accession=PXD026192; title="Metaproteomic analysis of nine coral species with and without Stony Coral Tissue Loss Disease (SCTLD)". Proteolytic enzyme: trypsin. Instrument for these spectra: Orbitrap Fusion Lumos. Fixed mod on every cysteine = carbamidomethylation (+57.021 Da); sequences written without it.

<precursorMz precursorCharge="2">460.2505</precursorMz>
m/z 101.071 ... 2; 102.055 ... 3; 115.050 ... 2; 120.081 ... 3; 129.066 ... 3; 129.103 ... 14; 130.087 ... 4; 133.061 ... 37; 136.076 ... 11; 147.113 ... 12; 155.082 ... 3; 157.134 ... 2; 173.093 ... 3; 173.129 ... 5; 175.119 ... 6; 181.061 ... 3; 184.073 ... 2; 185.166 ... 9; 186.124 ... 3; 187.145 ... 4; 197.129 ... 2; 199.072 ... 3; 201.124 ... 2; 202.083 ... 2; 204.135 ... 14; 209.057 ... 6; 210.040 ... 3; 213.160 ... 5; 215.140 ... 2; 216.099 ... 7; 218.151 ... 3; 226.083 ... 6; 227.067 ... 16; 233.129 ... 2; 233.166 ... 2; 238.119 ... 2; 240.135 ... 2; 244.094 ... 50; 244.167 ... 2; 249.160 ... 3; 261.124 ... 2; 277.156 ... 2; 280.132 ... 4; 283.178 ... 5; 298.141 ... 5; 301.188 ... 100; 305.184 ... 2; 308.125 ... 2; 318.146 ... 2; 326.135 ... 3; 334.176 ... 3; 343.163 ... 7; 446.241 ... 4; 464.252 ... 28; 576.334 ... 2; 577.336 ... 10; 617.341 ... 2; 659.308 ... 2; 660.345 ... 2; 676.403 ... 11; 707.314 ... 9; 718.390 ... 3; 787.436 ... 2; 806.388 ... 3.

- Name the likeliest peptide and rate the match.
  DQVIYPGK, probability 0.99

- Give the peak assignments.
  101.071 Q immonium
129.103 y1-H2O
130.087 y1-NH3
136.076 Y immonium
147.113 y1
155.082 PG internal
185.166 VI-CO internal
186.124 y2-H2O
204.135 y2
213.160 VI internal
216.099 a2
226.083 b2-H2O
227.067 b2-NH3
233.129 YP-CO internal
244.094 b2
249.160 IY-CO internal
261.124 YP internal
277.156 IY internal
283.178 y3-H2O
301.188 y3
318.146 YPG internal
326.135 b3-NH3
343.163 b3
446.241 y4-H2O
464.252 y4
577.336 y5
676.403 y6
787.436 y7-NH3

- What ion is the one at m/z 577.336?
  Peak m/z 577.336 -> y5: the last 5 residues (IYPGK), charge 1+.